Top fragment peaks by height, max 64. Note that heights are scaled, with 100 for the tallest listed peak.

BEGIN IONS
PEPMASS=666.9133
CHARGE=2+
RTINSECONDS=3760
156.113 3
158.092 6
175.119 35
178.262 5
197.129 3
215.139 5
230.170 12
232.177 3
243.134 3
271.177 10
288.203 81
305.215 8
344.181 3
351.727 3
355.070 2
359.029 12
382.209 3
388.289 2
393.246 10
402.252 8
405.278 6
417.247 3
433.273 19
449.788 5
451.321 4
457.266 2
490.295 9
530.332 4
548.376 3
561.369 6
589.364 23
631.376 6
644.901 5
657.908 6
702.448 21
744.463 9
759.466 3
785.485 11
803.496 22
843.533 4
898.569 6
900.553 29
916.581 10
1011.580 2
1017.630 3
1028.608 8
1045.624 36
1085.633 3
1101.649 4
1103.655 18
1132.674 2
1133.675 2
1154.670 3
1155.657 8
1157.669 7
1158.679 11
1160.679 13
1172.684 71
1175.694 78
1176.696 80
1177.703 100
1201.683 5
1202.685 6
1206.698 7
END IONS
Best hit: (tmtpro)-QGVLTLEIR (0.99)
Modifications: a TMTpro tag on the N-terminus
Elemental formula: C53[13C]7H106N14[15N]2O17
Calculated mass: 1331.8097 Da
Mass error: +1.7 ppm
Intensity explained: 43%
Source protein: Myosin-binding protein C, cardiac-type (Mybpc3, O70468)
Protein positions: 1229-1237
Precursor neutral mass: 1331.812 Da
Stretches of unproven order: none
Peak annotations:
- y2, 288.203
- b7, 1045.624
- y1, 175.119
- y8, 900.553
- b3, 589.364
- b5, 803.496
- b4, 702.448
- b1, 433.273
- b5-H2O, 785.485
- b6, 916.581
- y2-NH3, 271.177
- b2, 490.295
- y6, 744.463
- intact tag, 305.215
- a3, 561.369
- b6-H2O, 898.569
- a1, 405.278
- y5, 631.376
- y1-NH3, 158.092
- precursor-H2O 2+, 657.908
- internal LT, 215.139
- y7, 843.533
- y4, 530.332
- internal LE, 243.134
- internal LT-H2O, 197.129
- y3, 417.247
- a7, 1017.630
- internal TLE, 344.181
- internal LTLE, 457.266

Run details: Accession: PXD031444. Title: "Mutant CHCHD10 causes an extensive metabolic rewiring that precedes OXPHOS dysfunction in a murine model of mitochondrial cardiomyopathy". Species: Mus musculus. Recorded for this sample: material: heart. Proteins were proteolysed with trypsin. Fragment spectra were generated by HCD and measured on Orbitrap Fusion Lumos.